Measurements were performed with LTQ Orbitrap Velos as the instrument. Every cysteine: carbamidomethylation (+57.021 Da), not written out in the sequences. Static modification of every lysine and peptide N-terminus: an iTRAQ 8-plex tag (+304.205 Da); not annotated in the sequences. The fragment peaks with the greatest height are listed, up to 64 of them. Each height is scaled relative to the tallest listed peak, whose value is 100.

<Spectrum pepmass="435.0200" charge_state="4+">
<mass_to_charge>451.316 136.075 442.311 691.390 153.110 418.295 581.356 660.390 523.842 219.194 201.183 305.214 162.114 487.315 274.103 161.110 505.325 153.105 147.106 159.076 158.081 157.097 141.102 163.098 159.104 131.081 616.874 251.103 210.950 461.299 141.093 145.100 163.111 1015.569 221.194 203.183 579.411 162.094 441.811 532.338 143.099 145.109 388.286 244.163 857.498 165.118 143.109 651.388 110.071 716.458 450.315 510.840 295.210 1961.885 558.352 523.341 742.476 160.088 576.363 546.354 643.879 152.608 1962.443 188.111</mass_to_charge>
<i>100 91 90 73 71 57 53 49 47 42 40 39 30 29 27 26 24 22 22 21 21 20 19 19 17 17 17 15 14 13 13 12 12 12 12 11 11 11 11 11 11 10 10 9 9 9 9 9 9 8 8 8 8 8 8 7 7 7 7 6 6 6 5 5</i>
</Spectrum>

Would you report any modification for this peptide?
Negative.

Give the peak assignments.
- 451.316: y1 +K
- 442.311: y2^2+ +K
- 295.210: y2^3+
- 523.842: y3^2+ +Y
- 581.356: y4^2+ +D
- 616.874: y5^2+ +A
- 660.390: y6^2+ +S
- 418.295: b1 +I
- 505.325: b2 +S
- 576.363: b3 +A
- 691.390: b4 +D
- 643.879: b6^2+ +YK
- 651.388: y6-H2O^2+
- 487.315: b2-H2O
- 558.352: b3-H2O
- 131.081: int SA-CO
- 159.076: int SA
- 274.103: int SAD
- 136.075: immonium Y
- 305.214: intact tag

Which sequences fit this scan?
ISADYKK, probability 99%

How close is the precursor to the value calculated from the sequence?
The calculated m/z equals 435.0223; accordingly, the error equals -5.3 ppm.

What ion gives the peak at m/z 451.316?
The peak at m/z 451.316 belongs to y1, i.e. the last residue (K), charge 1+.